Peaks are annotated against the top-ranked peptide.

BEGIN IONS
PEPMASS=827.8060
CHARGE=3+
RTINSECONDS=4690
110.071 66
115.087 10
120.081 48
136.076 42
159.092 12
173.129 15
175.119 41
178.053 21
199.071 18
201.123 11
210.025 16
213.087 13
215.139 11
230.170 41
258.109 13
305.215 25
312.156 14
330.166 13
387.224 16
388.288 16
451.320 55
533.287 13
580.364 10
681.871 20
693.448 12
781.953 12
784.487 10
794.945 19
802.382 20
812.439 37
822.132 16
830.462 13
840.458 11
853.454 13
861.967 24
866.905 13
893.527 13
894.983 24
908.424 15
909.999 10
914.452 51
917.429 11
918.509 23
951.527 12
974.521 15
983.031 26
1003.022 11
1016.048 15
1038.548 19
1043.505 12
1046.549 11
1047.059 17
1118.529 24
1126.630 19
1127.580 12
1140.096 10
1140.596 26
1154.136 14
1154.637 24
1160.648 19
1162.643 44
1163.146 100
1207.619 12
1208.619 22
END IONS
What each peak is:
305.22 → whole tag
451.32 → y1
580.36 → y2
693.45 → y3
784.49 → y8++
794.95 → b11++
822.13 → precursor-NH3+++
830.46 → b12++
893.53 → y5
894.98 → b13++
914.45 → b8
951.53 → b14++
1016.05 → b15++
1043.51 → b9
1154.64 → y15-NH3++
1163.15 → y15++
Suggested sequence: RAC(cam)QVALDEIK(tmtpro)AELEK(tmtpro)
Chance of being right: 99%
Modified residues: carbamidomethylation on C3, a TMTpro tag on K11 and a TMTpro tag on K16
Formula: C95[13C]14H187N25[15N]4O33S
Calculated monoisotopic mass: 2480.3918 Da
Mass error: +1.8 ppm
Protein match: Brefeldin A-inhibited guanine nucleotide-exchange protein 2 (Arfgef2, A2A5R2)
Location: 34-49
Measured neutral mass: 2480.396 Da
Order not shown by the fragments: A2-D8, I10-K11

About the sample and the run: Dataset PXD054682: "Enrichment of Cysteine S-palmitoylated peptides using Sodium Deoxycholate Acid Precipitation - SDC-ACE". Species in the dataset: Acyrthosiphon pisum and Mus musculus. Carbonate membrane enrichment, NEM blocking of free cysteines, Lys-C/trypsin digestion, TMTpro labelling, SDC acid precipitation, DTT de-palmitoylation and iodoacetamide alkylation, high-pH RP fractionation into 20 fractions; nanoLC C18, Orbitrap Exploris 480, HCD. The sample: material: tissue membrane protein fraction (pooled TMT mix of six tissues); tmt channels: kidney, heart, brain, liver, brown adipose tissue, white adipose tissue (2 replicates each), tissue mixture; extract: SDC-ACE enriched de-palmitoylated peptides; method: TMTpro labelling, high pH RP fractionation, Orbitrap Exploris 480, HCD; fraction: high pH fraction 04. Proteins were subjected to digestion with trypsin. Ions fragmented via HCD.